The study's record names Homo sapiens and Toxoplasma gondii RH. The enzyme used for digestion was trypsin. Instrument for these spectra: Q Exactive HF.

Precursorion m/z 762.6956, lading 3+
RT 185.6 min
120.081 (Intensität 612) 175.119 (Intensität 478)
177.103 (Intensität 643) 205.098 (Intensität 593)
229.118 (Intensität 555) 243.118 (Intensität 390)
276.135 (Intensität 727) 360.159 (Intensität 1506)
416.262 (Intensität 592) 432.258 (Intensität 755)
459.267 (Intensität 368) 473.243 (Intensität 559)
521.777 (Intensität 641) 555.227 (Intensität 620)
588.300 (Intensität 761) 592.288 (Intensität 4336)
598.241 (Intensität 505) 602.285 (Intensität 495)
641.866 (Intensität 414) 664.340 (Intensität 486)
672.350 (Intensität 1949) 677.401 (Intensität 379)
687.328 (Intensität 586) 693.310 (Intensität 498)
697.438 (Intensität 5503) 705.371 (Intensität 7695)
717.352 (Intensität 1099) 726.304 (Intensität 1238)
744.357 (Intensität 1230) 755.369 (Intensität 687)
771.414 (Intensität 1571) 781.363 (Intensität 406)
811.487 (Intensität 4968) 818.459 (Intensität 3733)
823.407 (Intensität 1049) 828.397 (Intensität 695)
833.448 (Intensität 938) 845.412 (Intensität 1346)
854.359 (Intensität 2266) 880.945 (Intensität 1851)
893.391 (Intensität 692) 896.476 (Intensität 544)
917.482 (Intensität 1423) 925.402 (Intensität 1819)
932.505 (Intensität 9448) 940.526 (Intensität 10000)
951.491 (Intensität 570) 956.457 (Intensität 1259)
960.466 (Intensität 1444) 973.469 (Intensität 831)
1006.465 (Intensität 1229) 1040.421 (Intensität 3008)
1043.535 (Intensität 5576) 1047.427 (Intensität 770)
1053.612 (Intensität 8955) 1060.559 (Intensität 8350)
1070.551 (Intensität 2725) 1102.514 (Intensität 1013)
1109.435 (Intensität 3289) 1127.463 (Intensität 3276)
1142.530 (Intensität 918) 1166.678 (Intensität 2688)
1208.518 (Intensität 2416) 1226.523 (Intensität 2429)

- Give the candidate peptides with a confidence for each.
  * GSGVC(cam)HGAQADSVQNLLC(cam)SLGR, near certain

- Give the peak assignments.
  y(1) = 175.119, y(4) = 432.258, y(9)-H2O 2+ = 521.777, b(12)-H2O 2+ = 555.227, y(5) = 592.288, b(6) = 598.241, y(12)-H2O 2+ = 672.350, y(6) = 705.371, b(8) = 726.304, y(7) = 818.459, b(9) = 854.359, b(10) = 925.402, y(8) = 932.505, b(11) = 1040.421, y(9)-NH3 = 1043.535, y(9) = 1060.559, b(12)-H2O = 1109.435, b(12) = 1127.463, b(13)-H2O = 1208.518, b(13) = 1226.523